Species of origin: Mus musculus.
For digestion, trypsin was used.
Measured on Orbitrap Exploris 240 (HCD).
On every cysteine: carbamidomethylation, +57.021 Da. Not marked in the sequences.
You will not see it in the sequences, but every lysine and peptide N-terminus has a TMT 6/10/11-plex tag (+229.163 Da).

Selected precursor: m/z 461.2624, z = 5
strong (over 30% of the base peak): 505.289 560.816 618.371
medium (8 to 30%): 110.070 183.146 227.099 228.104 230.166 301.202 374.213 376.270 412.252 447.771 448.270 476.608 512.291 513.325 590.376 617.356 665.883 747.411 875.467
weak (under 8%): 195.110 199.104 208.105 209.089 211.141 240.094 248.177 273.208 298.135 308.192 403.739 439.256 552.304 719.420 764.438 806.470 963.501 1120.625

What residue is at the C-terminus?
K (lysine).

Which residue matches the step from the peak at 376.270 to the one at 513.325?
Difference 137.055, in line with histidine (H) (residue mass 137.059).

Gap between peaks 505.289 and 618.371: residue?
Here the gap is 113.082, a match for leucine or isoleucine (L/I) with its residue mass of 113.084.

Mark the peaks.
376.27 y1 | 513.33 y2 | 412.25 y5^2+ | 447.77 y6^2+ | 512.29 y7^2+ | 1120.63 y8 | 560.82 y8^2+ | 374.21 y8^3+ | 617.36 y9^2+ | 665.88 y10^2+ | 476.61 y11^3+ | 301.20 b1 | 448.27 b2 | 505.29 b3 | 618.37 b4 | 747.41 b5 | 875.47 b6 | 806.47 y5-NH3 | 403.74 y5-NH3^2+ | 439.26 y6-NH3^2+ | 552.30 y8-NH3^2+ | 273.21 a1 | 590.38 a4 | 719.42 a5 | 183.15 PL-CO internal | 195.11 PP internal | 199.10 PE-CO internal | 209.09 PE-H2O internal | 211.14 PL internal | 227.10 PE internal | 298.14 PEA internal | 308.19 PPL internal | 110.07 imm H | 230.17 cleaved tag

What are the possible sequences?
AFGLEQPPLPEAPGRHK
Estimated probability: 0.99
Other possibilities: none close